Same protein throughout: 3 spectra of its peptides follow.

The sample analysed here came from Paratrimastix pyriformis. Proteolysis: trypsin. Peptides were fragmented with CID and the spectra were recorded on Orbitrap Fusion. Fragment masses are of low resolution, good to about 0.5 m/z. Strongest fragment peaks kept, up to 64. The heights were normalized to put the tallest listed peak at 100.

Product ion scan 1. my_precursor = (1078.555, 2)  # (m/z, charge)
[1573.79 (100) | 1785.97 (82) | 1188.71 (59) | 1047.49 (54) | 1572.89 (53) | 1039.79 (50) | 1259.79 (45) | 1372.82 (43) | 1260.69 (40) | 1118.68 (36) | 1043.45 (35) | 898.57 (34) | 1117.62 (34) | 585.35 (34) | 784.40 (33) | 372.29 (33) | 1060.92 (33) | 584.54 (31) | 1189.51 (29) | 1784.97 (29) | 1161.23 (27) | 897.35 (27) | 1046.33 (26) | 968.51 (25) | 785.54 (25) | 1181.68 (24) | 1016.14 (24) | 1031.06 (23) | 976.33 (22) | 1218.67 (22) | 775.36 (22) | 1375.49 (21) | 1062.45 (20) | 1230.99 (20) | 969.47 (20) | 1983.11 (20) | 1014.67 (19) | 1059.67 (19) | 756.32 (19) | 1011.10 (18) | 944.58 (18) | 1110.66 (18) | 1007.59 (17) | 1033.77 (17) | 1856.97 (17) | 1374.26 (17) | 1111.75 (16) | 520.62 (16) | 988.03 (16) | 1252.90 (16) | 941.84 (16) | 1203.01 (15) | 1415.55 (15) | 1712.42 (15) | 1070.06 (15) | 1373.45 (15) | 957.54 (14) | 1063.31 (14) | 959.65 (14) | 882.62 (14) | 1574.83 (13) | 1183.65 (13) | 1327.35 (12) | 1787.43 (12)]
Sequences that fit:
1. (+229.16)-AAPDSLLAAAAAEEAEEAAR (confidence 0.99)
Annotation: 775.36 -> y7, 1046.33 -> y10, 1117.62 -> y11, 1188.71 -> y12, 1259.79 -> y13, 1372.82 -> y14, 1572.89 -> y16, 1784.97 -> y18, 372.29 -> b2, 584.54 -> b4, 784.40 -> b6, 968.51 -> b8, 1039.79 -> b9, 1110.66 -> b10, 1181.68 -> b11, 1252.90 -> b12, 957.54 -> y9-18, 1189.51 -> y12+i, 1260.69 -> y13+i

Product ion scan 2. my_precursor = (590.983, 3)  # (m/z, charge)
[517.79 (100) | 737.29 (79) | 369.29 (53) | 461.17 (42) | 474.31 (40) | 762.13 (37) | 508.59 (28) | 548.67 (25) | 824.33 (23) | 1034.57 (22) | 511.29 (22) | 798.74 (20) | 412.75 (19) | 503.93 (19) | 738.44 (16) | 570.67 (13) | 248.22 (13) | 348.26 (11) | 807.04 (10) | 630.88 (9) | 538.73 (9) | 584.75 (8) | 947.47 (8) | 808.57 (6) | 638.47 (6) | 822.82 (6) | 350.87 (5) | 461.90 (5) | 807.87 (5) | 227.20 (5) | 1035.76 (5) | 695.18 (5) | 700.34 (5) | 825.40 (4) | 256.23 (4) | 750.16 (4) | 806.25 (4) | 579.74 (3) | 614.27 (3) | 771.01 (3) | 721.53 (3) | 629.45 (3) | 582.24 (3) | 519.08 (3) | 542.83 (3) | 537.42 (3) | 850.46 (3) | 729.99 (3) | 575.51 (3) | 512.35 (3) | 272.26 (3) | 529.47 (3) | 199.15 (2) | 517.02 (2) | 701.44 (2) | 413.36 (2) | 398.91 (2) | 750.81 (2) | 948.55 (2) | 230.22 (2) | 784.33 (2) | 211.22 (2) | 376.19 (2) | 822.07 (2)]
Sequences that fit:
1. (+229.16)-HAAADEPLPEPAAPR (confidence 0.99)
Annotation: 272.26 -> y2, 511.29 -> y5, 256.23 -> y5(2+), 737.29 -> y7, 369.29 -> y7(2+), 850.46 -> y8, 947.47 -> y9, 474.31 -> y9(2+), 538.73 -> y10(2+), 348.26 -> b5(2+), 824.33 -> b6, 412.75 -> b6(2+), 461.17 -> b7(2+), 1034.57 -> b8, 517.79 -> b8(2+), 630.88 -> b10(2+), 798.74 -> b14(2+), 512.35 -> y5+i, 738.44 -> y7+i, 825.40 -> b6+i, 948.55 -> y9+i, 1035.76 -> b8+i

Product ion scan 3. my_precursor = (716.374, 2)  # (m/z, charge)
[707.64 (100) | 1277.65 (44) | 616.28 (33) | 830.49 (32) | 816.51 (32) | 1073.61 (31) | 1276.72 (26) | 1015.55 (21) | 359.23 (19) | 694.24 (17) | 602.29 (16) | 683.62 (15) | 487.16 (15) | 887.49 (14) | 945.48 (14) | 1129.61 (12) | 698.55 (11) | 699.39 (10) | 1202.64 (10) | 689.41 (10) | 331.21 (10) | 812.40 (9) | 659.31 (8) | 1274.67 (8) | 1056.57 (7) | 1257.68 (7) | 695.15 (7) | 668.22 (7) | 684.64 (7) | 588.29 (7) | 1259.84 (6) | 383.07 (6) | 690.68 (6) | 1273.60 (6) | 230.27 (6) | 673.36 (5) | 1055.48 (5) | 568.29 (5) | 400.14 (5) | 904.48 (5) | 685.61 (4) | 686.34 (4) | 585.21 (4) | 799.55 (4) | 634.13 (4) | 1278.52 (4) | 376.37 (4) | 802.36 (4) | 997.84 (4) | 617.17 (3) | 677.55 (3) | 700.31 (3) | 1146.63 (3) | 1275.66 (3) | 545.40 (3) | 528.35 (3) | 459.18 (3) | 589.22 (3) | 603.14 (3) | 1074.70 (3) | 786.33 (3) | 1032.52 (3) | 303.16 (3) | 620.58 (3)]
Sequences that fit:
1. (+229.16)-EQETLGQNQR (confidence 0.99)
Annotation: 303.16 -> y2, 545.40 -> y4, 602.29 -> y5, 816.51 -> y7, 945.48 -> y8, 1073.61 -> y9, 359.23 -> b1, 487.16 -> b2, 616.28 -> b3, 830.49 -> b5, 887.49 -> b6, 1015.55 -> b7, 1129.61 -> b8, 1257.68 -> b9, 585.21 -> y5-17, 1055.48 -> y9-18, 1056.57 -> y9-17, 812.40 -> b5-18, 331.21 -> a1, 588.29 -> a3, 689.41 -> a4, 707.64 -> precursor-18(2+), 603.14 -> y5+i, 617.17 -> b3+i, 1074.70 -> y9+i

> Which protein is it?
Nucleolar complex-associated protein 3 (PAPYR_877, A0ABQ8UT17).

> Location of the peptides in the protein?
HAAADEPLPEPAAPR (636-650), AAPDSLLAAAAAEEAEEAAR (659-678), EQETLGQNQR (692-701).

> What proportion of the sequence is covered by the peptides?
The sequence coverage is 45 of 791 residues, equal to 6%.